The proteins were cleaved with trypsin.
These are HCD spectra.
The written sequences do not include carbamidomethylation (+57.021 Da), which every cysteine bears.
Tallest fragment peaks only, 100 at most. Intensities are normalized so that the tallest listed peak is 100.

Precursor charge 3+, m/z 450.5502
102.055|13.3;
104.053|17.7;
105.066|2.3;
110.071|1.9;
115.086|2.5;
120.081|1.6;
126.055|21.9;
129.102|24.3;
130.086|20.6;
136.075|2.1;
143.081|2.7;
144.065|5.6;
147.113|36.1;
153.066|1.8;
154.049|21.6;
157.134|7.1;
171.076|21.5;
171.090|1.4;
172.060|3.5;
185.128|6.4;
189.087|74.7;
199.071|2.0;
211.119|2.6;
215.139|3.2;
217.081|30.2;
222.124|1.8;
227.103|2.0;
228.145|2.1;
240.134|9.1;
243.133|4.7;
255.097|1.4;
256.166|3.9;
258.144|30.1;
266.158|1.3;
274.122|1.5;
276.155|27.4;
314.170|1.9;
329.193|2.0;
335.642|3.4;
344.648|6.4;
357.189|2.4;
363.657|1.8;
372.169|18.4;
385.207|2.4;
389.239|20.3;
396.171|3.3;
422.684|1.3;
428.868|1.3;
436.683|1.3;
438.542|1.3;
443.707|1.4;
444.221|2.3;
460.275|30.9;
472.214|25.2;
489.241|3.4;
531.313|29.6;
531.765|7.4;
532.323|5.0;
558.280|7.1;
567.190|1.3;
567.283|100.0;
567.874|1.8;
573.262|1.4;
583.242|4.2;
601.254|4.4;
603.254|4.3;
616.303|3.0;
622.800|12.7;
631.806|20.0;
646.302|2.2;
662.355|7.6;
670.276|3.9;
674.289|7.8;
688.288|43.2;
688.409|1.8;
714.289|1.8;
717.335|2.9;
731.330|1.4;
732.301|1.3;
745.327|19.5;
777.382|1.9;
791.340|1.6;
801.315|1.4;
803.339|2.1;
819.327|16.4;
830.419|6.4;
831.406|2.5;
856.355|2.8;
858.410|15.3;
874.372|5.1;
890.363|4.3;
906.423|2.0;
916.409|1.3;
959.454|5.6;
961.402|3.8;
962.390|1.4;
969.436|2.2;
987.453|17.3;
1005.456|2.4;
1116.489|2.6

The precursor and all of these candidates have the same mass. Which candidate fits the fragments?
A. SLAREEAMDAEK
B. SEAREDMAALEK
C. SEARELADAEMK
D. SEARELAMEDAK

B, sequence SEAREDMAALEK.

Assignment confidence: 99%
Fragment ions: 102.055 imm. E | 104.053 imm. M | 115.086 int. AA-CO | 129.102 y1-H2O | 130.086 y1-NH3 | 143.081 int. AA | 147.113 y1 | 157.134 int. AL-CO | 185.128 int. AL | 189.087 a2 | 199.071 b2-H2O | 215.139 int. LE-CO | 217.081 b2 | 228.145 int. AR | 243.133 int. LE | 256.166 int. AAL | 258.144 y2-H2O | 266.158 y5++ | 274.122 int. MAA | 276.155 y2 | 314.170 int. ALE | 335.642 b6-H2O++ | 344.648 b6++ | 357.189 int. EAR | 385.207 int. AALE | 389.239 y3 | 436.683 b8-H2O++ | 444.221 b4 | 460.275 y4 | 472.214 int. ARED | 531.313 y5 | 531.765 y9++ | 558.280 y10-H2O++ | 567.283 y10++ | 573.262 b5 | 622.800 y11-H2O++ | 631.806 y11++ | 662.355 y6 | 670.276 b6-H2O | 688.288 b6 | 777.382 y7 | 801.315 b7-H2O | 819.327 b7 | 890.363 b8 | 906.423 y8 | 961.402 b9